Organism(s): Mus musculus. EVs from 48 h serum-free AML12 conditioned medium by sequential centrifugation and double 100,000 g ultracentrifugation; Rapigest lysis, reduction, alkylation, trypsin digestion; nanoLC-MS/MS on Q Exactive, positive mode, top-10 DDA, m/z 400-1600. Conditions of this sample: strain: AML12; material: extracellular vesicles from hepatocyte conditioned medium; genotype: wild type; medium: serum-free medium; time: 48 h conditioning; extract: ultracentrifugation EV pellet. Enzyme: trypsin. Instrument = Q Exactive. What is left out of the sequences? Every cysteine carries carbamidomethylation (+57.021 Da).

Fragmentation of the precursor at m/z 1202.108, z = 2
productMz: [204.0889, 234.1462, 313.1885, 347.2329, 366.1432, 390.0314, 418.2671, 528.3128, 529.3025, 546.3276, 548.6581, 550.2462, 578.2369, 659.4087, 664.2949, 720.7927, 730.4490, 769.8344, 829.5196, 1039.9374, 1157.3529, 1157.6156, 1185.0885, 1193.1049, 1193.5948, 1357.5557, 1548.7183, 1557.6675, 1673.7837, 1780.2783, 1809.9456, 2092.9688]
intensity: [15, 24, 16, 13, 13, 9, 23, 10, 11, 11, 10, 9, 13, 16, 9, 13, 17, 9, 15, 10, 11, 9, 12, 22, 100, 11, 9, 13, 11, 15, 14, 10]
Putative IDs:
- QQNSHGGFSSTQDTVVALQALSK (0.90)
Explained intensity: 65% | Bond coverage: 7 of 22 | Organism: Mus musculus | Observed mass: 2402.201 Da
Peak annotations: 234.15: y2 | 347.23: y3 | 418.27: y4 | 546.33: y5 | 659.41: y6 | 730.45: y7 | 829.52: y8 | 1673.78: b16 | 528.31: y5-H2O | 529.30: y5-NH3 | 578.24: b5-NH3 | 1357.56: b13-NH3 | 1557.67: b15-NH3 | 1193.10: prec-H2O++ | 1193.59: prec-NH3++ | 313.19: ALQ internal